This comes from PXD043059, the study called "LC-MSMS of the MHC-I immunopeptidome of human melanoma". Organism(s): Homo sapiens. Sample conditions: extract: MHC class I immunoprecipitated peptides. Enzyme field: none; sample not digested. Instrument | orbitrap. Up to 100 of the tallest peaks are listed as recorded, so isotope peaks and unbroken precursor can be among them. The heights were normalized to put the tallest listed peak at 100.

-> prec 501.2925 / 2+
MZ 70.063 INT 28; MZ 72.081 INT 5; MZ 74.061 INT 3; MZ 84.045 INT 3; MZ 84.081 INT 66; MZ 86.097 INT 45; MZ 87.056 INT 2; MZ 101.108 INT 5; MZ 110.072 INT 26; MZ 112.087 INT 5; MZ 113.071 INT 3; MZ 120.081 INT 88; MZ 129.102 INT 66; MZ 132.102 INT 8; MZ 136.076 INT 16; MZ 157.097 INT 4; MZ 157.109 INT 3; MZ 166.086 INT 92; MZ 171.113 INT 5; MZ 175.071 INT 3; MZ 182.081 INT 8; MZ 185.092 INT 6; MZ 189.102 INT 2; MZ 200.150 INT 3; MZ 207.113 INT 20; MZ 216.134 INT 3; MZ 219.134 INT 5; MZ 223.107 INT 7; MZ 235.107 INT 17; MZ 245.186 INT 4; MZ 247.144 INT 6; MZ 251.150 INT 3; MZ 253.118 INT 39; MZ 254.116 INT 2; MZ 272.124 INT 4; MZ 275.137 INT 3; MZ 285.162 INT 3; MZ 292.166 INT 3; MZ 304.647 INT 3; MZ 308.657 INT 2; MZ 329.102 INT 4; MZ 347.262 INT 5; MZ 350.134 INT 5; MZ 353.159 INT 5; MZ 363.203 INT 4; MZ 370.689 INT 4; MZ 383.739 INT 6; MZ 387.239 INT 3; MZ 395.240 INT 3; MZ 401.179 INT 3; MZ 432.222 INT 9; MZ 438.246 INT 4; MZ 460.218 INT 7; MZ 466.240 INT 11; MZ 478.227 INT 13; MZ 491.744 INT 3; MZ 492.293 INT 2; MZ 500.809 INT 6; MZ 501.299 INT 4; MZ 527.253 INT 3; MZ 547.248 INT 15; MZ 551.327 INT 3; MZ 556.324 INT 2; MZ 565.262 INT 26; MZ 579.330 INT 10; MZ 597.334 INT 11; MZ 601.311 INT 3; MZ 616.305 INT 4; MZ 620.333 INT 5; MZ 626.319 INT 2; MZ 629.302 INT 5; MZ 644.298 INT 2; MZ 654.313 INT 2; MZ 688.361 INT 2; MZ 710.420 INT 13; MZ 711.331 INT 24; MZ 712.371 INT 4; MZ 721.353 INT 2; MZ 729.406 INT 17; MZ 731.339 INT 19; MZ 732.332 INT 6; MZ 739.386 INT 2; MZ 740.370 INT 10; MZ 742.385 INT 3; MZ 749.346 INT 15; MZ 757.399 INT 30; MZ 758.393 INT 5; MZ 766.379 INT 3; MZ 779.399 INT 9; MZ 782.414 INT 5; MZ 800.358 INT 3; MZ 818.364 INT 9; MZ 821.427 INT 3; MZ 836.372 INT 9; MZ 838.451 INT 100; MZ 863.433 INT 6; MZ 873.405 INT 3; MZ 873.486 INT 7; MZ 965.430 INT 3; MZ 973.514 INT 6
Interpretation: KYLHSAGIL
Est. probability: 50%
Other contenders: KYIHSAGII (prob. 50%)
Matched peaks, taking the likeliest candidate:
84.08	imm. K-NH3
86.10	imm. L/I
101.11	a1
110.07	imm. H
132.10	y1
136.08	imm. Y
245.19	y2
275.14	b2-NH3
292.17	b2
370.69	b7-NH3++
387.24	b3-H2O
579.33	y6-H2O
597.33	y6
710.42	y7
729.41	a7
739.39	b7-H2O
740.37	b7-NH3
757.40	b7
873.49	y8